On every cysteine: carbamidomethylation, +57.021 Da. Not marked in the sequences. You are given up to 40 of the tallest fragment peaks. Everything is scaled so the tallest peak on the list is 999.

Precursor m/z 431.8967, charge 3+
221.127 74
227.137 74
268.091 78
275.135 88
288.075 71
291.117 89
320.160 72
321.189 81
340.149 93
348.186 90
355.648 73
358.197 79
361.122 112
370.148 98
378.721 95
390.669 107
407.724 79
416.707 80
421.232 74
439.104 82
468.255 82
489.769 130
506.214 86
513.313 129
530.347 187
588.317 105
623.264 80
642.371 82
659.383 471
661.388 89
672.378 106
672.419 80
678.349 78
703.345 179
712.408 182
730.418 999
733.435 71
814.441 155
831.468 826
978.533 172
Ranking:
  SEVFTAEQVKR (prob. 99%)
Elemental formula: C56H92N16O19 | Theoretical neutral mass: 1292.6725 Da | Precursor error: -3.2 ppm | Bonds covered: 4 of 10 | Protein's organism: Flavobacterium johnsoniae | Neutral mass: 1292.668 Da | Residues the ladder does not order: S1-V3, E7-R11
Fragment ions:
y5 659.383
y6 730.418
y7 831.468
y8 978.533
y8++ 489.769
y4-NH3 513.313
y5-H2O++ 321.189
y6-H2O 712.408
y7-NH3 814.441
y7-NH3++ 407.724
internal-FTA 320.160

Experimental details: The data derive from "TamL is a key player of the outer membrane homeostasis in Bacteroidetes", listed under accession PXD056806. Sample species: Flavobacterium johnsoniae. Sample details: medium: CYE medium. Protein cleavage by trypsin. Instrument = timsTOF Pro.